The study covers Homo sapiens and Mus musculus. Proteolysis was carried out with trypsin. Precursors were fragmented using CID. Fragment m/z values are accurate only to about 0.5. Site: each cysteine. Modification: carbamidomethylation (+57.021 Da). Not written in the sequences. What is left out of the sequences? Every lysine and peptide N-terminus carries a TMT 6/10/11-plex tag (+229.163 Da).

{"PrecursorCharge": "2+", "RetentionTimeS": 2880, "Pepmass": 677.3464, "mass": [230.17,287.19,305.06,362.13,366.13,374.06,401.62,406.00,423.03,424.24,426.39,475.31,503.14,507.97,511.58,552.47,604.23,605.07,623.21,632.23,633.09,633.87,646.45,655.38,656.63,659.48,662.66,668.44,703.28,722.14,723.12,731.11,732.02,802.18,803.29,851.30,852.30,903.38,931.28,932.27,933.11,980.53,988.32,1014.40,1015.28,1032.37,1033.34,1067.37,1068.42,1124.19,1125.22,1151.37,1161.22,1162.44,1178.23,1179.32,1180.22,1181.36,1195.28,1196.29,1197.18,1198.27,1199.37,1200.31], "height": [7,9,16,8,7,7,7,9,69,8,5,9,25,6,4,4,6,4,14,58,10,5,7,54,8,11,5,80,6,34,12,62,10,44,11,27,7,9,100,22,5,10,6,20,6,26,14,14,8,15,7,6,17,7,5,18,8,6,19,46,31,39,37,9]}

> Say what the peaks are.
423.03 [y3 +TFR] | 623.21 [y5 +AE] | 722.14 [y6 +V] | 851.30 [y7 +E] | 980.53 [y8 +E] | 1067.37 [y9 +S] | 287.19 [b1 +G] | 374.06 [b2 +S] | 503.14 [b3 +E] | 632.23 [b4 +E] | 731.11 [b5 +V] | 802.18 [b6 +A] | 931.28 [b7 +E] | 1032.37 [b8 +T] | 1179.32 [b9 +F] | 305.06 [y2-NH3] | 406.00 [y3-NH3] | 1014.40 [b8-H2O] | 604.23 [a4] | 703.28 [a5] | 1151.37 [a9] | 668.44 [precursor-H2O(2+)] | 633.09 [b4 isotope] | 723.12 [y6 isotope] | 732.02 [b5 isotope] | 803.29 [b6 isotope] | 852.30 [y7 isotope] | 932.27 [b7 isotope] | 1015.28 [b8-H2O isotope] | 1033.34 [b8 isotope] | 1068.42 [y9 isotope] | 1180.22 [b9 isotope]

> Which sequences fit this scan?
GSEEVAETFR
Certainty: 0.99

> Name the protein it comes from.
Branched-chain-amino-acid aminotransferase, cytosolic (Bcat1, P24288, Mus musculus), residues 17 to 26.

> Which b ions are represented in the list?
b1, b2, b3, b4, b5, b6, b7, b8 and b9.

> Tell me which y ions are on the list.
y3, y5, y6, y7, y8 and y9.

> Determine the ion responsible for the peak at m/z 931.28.
The ion observed at m/z 931.28 is b7. It represents the first 7 residues (GSEEVAE), charge 1+.